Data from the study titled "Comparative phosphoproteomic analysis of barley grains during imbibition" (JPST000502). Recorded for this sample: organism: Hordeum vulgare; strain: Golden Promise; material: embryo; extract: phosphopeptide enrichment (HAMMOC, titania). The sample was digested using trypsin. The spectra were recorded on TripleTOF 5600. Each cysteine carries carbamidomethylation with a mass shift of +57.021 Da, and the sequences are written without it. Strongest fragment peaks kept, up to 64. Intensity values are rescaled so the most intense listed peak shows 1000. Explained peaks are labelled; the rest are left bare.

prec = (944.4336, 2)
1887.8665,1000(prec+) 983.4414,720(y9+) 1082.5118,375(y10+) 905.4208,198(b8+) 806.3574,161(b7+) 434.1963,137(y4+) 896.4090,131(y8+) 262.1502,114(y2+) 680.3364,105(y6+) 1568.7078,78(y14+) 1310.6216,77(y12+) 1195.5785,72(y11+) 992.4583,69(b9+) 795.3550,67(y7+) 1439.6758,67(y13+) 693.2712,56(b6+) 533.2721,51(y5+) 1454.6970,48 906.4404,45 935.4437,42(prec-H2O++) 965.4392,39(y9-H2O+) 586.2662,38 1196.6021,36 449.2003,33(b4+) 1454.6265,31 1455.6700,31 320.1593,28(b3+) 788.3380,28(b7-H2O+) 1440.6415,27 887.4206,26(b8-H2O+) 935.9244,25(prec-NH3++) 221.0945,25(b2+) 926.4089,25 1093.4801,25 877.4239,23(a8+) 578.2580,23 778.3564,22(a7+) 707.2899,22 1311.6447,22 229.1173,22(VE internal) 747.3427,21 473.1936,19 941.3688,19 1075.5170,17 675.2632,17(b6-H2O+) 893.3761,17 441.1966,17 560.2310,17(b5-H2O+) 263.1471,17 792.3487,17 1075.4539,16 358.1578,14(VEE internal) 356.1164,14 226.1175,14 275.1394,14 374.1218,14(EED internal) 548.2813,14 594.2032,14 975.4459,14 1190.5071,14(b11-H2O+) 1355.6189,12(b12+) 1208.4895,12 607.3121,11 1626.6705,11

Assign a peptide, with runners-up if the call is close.
1. GYVEEDLVSTDFVGDSR (99%)